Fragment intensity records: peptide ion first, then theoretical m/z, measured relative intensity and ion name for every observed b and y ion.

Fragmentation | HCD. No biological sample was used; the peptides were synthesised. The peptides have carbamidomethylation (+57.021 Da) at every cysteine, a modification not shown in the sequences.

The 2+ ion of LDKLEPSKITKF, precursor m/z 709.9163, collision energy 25
229.118, 32 b(2)
294.181, 215 y(2)
357.213, 198 b(3)
395.229, 169 y(3)
470.297, 311 b(4)
508.313, 49 y(4)
563.329, 45 b(10)++
595.861, 718 y(10)++
599.340, 599 b(5)
627.377, 999 b(11)++
653.374, 216 y(11)++
820.493, 814 y(7)
911.520, 49 b(8)
949.535, 334 y(8)
1024.604, 138 b(9)
1062.619, 285 y(9)
1125.651, 206 b(10)
1190.714, 30 y(10)

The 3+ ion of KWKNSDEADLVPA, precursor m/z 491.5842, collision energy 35
187.108, 999 y(2)
286.176, 3 y(3)
315.182, 20 b(2)
380.193, 8 b(6)++
443.277, 9 b(3)
444.714, 13 b(7)++
480.233, 30 b(8)++
537.746, 237 b(9)++
557.319, 5 b(4)
594.288, 44 b(10)++
643.822, 4 b(11)++
644.352, 9 b(5)
759.378, 20 b(6)
888.421, 11 b(7)
959.458, 11 b(8)
1074.485, 55 b(9)
1187.569, 32 b(10)

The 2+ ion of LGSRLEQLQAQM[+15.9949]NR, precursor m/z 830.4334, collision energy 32
171.113, 103 b(2)
175.119, 665 y(1)
289.162, 254 y(2)
414.246, 468 b(4)
436.197, 131 y(3)
513.291, 93 b(9)++
527.330, 138 b(5)
635.293, 228 y(5)
656.373, 999 b(6)
745.381, 151 y(12)++
784.431, 515 b(7)
876.436, 178 y(7)
897.515, 314 b(8)
1004.494, 475 y(8)
1025.574, 676 b(9)
1096.611, 360 b(10)
1133.537, 194 y(9)
1224.670, 496 b(11)
1246.621, 220 y(10)
1485.748, 167 b(13)

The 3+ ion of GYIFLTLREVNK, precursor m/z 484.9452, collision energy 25
147.113, 23 y(1)
221.092, 150 b(2)
261.156, 91 y(2)
323.188, 3 y(5)++
334.176, 47 b(3)
360.224, 10 y(3)
379.730, 5 y(6)++
430.253, 51 y(7)++
481.245, 5 b(4)
486.795, 203 y(8)++
489.267, 5 y(4)
560.330, 929 y(9)++
594.329, 3 b(5)
616.872, 999 y(10)++
645.368, 8 y(5)
698.403, 4 y(11)++
758.452, 16 y(6)
859.500, 60 y(7)
972.584, 54 y(8)
1119.652, 8 y(9)

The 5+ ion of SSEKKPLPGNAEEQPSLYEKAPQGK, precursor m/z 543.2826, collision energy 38
147.113, 129 y(1)
175.071, 178 b(2)
204.134, 315 y(2)
215.126, 29 y(4)++
250.645, 13 y(5)++
304.114, 42 b(3)
314.692, 24 y(6)++
329.182, 34 b(6)++
332.193, 102 y(3)
379.214, 27 y(7)++
385.724, 25 b(7)++
406.556, 153 y(11)+++
429.246, 999 y(4)
432.209, 43 b(4)
434.250, 41 b(8)++
449.242, 17 y(12)+++
460.745, 210 y(8)++
462.761, 56 b(9)++
500.283, 409 y(5)
517.287, 173 y(9)++
519.783, 175 b(10)++
555.301, 278 b(11)++
560.304, 96 b(5)
560.803, 202 y(10)++
609.330, 572 y(11)++
619.822, 286 b(12)++
628.378, 226 y(6)
657.357, 22 b(6)
673.359, 11 y(12)++
684.344, 142 b(13)++
718.367, 31 y(20)+++
738.374, 11 b(20)+++
748.373, 19 b(14)++
757.420, 219 y(7)
770.441, 152 b(7)
794.404, 46 b(22)+++
867.493, 10 b(8)
920.484, 227 y(8)
924.515, 14 b(9)
1033.568, 53 y(9)
1038.558, 18 b(10)
1109.595, 17 b(11)
1120.600, 72 y(10)
1217.652, 17 y(11)
1238.638, 9 b(12)

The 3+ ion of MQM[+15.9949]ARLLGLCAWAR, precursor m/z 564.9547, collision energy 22
175.119, 43 y(1)
246.156, 27 y(2)
252.140, 18 y(4)++
260.106, 220 b(2)
317.644, 50 b(5)++
332.155, 125 y(5)++
374.186, 115 b(6)++
388.697, 45 y(6)++
407.142, 30 b(3)
417.208, 65 y(7)++
430.728, 187 b(7)++
432.235, 132 y(3)
459.238, 142 b(8)++
473.750, 29 y(8)++
503.272, 218 y(4)
515.780, 172 b(9)++
595.796, 92 b(10)++
608.343, 51 y(10)++
631.314, 47 b(11)++
634.280, 27 b(5)
643.861, 218 y(11)++
663.303, 326 y(5)
717.379, 999 y(12)++
724.354, 18 b(12)++
747.364, 87 b(6)
759.873, 17 b(13)++
776.387, 38 y(6)
781.408, 492 y(13)++
833.409, 293 y(7)
860.448, 66 b(7)
917.470, 106 b(8)
946.493, 15 y(8)
1030.554, 62 b(9)